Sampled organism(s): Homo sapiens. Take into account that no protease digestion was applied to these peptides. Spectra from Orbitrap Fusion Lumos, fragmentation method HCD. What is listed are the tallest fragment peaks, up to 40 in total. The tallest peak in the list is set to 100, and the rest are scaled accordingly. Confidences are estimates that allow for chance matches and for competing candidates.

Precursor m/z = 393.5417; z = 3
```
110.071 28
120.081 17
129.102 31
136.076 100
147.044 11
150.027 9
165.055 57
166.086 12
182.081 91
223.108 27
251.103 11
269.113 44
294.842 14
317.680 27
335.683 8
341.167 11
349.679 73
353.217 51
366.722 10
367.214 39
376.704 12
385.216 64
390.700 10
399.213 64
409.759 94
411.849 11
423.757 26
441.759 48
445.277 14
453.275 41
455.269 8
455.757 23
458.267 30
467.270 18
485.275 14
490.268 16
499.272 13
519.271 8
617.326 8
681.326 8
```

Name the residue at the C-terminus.
Tyrosine (Y).

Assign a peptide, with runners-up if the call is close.
TRM[+15.9949]RHVISY, very strong

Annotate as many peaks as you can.
136.08 (immonium Y), 182.08 (y(1)), 349.68 (b(5)(2+)), 399.21 (b(6)(2+)), 269.11 (y(2)), 110.07 (immonium H), 455.76 (b(7)(2+)), 490.27 (b(8)-H2O(2+)), 499.27 (b(8)(2+)), 251.10 (y(2)-H2O), 341.17 (b(5)-NH3(2+)), 390.70 (b(6)-NH3(2+)), 681.33 (b(5)-NH3)

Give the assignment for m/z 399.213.
What appears at m/z 399.213 is b(6)(2+), namely the first 6 residues (TRMRHV), charge 2+.

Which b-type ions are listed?
b5, b6, b7 and b8.

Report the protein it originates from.
Cytochrome b-c1 complex subunit 8 (UQCRQ, O14949), residues 9 to 17.

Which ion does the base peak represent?
m/z 136.076 is identified as immonium Y, representing the immonium ion of tyrosine.